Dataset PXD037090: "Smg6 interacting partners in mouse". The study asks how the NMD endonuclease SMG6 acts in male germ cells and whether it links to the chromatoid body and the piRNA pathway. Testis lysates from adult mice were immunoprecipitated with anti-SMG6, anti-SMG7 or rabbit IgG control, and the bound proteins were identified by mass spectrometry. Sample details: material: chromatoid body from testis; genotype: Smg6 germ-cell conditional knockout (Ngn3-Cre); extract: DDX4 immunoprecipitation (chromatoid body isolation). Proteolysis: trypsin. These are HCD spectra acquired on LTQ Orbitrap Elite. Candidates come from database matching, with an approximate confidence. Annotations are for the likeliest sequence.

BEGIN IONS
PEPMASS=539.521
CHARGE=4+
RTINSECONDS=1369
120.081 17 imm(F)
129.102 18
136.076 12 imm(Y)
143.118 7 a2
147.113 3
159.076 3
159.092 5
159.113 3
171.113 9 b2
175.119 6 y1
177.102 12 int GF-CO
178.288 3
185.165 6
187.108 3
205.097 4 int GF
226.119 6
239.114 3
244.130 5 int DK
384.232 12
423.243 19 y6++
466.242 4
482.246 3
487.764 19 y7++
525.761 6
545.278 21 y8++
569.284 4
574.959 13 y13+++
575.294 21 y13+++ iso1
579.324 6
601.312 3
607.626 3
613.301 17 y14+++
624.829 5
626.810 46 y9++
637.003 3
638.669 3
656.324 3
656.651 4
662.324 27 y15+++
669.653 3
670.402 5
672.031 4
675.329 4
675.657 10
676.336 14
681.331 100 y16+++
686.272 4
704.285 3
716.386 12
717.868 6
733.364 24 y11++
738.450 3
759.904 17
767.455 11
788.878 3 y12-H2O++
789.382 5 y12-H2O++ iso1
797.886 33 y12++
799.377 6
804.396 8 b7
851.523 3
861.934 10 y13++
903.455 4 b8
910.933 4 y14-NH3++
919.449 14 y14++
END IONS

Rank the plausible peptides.
LGFDKENVYDELRQC(cam)IR
Match confidence: near certain

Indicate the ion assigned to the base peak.
m/z 681.331 = y16+++; the last 16 residues (GFDKENVYDELRQCIR), charge 3+.

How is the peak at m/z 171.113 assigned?
The signal at m/z 171.113 corresponds to b2, namely the first 2 residues (LG), charge 1+.